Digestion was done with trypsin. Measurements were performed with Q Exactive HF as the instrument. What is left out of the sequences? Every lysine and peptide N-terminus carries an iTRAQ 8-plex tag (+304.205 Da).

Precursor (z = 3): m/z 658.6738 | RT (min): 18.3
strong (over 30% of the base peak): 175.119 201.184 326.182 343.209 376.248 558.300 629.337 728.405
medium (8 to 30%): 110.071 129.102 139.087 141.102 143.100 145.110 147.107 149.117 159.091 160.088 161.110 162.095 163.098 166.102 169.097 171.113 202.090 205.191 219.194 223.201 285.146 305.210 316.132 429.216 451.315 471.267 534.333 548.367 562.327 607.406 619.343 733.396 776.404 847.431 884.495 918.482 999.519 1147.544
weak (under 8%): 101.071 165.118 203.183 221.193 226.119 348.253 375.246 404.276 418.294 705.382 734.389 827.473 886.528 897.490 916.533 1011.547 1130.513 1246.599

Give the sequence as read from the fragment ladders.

The neutral mass calculated from the precursor m/z 658.6738 and charge 3+ is 1973.000 Da.

The y ions, taken from the C-terminus, build up from water plus a proton (19.018):
y1 175.119: +156.101 = R
y3 343.209: +168.090 = maybe A + P; order not shown
y4 471.267: +128.058 = Q
y5 558.300: +87.033 = S
y6 629.337: +71.037 = A
y7 728.405: +99.068 = V
y8 827.473: +99.068 = V
y9 884.495: +57.022 = G
y10 999.519: +115.024 = D
MH+ exceeds the last y ion by 974.49, corresponding to an open gap

b ions in order from the N-terminus, measured from a proton (1.007):
b1 376.248: +375.241 = A with the terminal +304.21
b2 562.327: +186.079 = W
b4 733.396: +171.069 = maybe G + N; order not shown
b5 847.431: +114.035 = N
b ion 1147.544: +300.113 = maybe H + Y, or N + W; order not shown

Across the two ladders, b 847.431 to the complement of y 999.519: 128.06 = Q

Partial sequence: AW<gap 171.069>NQDGVVASQ<gap 168.090>R.

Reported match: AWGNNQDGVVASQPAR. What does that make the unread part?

The gap of 171.069 is GN, calculated 171.064.
The gap of 168.090 is PA, calculated 168.090.
The whole peptide comes to 1973.002 Da, against 1973.000 measured.

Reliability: very strong, 99%
Fragment annotation: y1 (175.119), y3 (343.209), y4 (471.267), y5 (558.300), y6 (629.337), y7 (728.405), y8 (827.473), y9 (884.495), y10 (999.519), b1 (376.248), b2 (562.327), b4 (733.396), b5 (847.431), b8 (1147.544), y3-NH3 (326.182), b8-NH3 (1130.513), a1 (348.253), a2 (534.333), PA-CO internal (141.102), PA internal (169.097), VA internal (171.113), QP internal (226.119), imm(Q) (101.071), imm(W) (159.091), tag ion (305.210)